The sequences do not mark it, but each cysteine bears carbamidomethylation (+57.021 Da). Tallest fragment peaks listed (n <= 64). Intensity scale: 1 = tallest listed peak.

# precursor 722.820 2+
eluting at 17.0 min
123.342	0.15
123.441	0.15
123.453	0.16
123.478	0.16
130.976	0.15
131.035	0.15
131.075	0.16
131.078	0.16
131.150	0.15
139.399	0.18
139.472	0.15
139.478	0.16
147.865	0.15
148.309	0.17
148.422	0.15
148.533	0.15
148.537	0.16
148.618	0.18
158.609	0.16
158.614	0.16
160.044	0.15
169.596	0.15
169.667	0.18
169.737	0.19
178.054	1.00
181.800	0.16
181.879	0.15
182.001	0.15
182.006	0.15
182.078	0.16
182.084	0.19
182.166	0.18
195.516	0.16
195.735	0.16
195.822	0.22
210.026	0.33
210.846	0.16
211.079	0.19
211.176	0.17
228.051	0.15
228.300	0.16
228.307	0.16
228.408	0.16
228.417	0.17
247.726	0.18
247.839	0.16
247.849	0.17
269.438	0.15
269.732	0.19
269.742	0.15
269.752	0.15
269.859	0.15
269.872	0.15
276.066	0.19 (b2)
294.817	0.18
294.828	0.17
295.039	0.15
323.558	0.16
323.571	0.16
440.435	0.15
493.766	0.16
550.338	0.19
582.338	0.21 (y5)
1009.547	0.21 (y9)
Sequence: CDCGEQLHNALK, probability 90%
Modified residues: only the fixed ones
Chemical formula: C57H93N19O21S2
Matched intensity: 5%
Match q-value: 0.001
Protein match: Riboflavin biosynthesis protein RibBA (ribA, Q1Q2L0)
Position in protein: 277-288
Organism: Kuenenia stuttgartiensis
Measured neutral mass: 1443.625 Da

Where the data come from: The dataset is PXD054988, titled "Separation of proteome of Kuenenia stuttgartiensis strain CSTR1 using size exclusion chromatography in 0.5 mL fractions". The sample is from Candidatus Kuenenia stuttgartensis. The digestion used trypsin. The instrument was Orbitrap Fusion, and the fragmentation method was HCD.